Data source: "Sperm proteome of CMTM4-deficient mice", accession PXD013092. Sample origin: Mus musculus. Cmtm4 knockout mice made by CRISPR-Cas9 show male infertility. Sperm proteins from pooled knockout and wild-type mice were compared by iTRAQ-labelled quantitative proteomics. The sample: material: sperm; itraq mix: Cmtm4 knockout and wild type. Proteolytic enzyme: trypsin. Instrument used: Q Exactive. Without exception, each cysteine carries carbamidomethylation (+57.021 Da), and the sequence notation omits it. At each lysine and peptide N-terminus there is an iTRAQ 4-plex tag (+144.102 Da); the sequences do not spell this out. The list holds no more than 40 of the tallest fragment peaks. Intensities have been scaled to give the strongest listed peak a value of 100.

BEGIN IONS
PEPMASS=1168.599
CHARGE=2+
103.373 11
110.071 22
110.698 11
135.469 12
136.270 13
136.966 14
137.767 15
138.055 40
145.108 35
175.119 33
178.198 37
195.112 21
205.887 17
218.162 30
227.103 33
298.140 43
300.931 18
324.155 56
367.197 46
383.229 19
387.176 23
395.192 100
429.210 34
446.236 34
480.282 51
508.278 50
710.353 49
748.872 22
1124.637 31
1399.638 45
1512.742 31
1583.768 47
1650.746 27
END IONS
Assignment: TPPEAIALCSSLLEYTPSSR - 90%
Modifications: only the fixed ones; Molecular formula: C99[13C]3H166N25[15N]O34S; Calculated mass: 2335.1851 Da; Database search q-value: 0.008; Protein: Glycogen synthase kinase-3 alpha (Gsk3a, Q2NL51); Organism: Mus musculus; Observed mass: 2335.183 Da; Residues the ladder does not order: T1-I6, C9-E14, Y15-T16, P17-S19
Peaks accounted for:
mz,ion
175.12,y1+
446.24,y4+
710.35,y6+
1399.64,y12+
1512.74,y13+
1583.77,y14+
429.21,y4-NH3+
218.16,a1+
298.14,PEA internal
324.16,PPE internal
395.19,PPEA internal
508.28,PPEAI internal
145.11,intact tag